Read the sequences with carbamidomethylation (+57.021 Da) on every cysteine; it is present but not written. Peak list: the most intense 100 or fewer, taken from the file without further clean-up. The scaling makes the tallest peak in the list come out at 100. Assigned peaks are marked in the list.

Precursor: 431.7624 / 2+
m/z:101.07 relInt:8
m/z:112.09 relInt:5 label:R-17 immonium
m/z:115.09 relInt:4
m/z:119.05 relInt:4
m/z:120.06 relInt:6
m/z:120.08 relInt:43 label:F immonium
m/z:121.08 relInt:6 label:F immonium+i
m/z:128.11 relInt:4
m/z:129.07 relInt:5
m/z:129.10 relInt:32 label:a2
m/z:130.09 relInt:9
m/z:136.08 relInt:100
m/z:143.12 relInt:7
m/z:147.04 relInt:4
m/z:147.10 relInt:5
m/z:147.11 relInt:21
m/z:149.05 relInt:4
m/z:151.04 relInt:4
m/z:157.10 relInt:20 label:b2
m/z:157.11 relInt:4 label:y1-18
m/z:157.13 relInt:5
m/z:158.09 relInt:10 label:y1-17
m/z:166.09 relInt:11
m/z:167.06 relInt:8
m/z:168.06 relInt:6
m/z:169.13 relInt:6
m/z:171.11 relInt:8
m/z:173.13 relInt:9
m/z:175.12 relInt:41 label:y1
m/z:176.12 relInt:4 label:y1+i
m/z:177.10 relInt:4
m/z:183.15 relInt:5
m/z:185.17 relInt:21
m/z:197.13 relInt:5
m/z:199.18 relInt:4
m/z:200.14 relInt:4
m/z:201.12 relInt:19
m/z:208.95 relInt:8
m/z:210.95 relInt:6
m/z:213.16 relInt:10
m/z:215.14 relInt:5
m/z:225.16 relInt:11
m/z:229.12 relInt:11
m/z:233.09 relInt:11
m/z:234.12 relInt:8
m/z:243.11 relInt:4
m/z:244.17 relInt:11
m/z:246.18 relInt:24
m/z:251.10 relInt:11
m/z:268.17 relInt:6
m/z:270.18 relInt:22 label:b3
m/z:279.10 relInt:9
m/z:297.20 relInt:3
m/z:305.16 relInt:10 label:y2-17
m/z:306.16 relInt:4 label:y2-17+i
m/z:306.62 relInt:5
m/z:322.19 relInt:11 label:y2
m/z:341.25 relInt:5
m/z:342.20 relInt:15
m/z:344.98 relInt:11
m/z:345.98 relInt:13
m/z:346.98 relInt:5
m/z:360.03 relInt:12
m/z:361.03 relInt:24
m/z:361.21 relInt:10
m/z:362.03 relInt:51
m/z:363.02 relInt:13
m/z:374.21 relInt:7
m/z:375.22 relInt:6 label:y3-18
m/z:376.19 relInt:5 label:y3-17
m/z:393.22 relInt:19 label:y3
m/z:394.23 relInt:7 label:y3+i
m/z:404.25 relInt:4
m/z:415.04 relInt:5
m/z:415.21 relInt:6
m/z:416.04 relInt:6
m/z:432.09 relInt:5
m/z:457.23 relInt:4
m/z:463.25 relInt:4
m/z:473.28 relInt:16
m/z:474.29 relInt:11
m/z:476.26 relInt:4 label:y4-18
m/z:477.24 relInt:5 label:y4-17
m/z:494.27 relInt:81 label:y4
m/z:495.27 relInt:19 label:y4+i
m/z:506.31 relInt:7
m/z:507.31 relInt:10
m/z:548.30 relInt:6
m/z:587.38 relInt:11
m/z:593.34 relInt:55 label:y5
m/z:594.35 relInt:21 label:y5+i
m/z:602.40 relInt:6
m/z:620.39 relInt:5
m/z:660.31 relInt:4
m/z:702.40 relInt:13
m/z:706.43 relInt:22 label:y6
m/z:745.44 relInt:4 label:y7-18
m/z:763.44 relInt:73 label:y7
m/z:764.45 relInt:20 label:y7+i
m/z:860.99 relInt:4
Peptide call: VGLVTAFR [99%]
Modified residues: none
Elemental formula: C40H67N11O10
Error: +3.5 ppm
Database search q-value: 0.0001
Protein: Cyclic nucleotide-binding domain-containing protein (CHLRE_02g093850v5, A0A2K3E1G8)
Species: Chlamydomonas reinhardtii
Observed mass: 861.510 Da

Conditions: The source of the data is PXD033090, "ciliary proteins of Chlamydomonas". The biological source of the sample is Chlamydomonas reinhardtii. Sample conditions: strain: 21gr (CC-1690, mt+); genotype: wild type; material: cilia. The digest was prepared with trypsin. For these measurements the instrument was Q Exactive HF and fragmentation was done by HCD.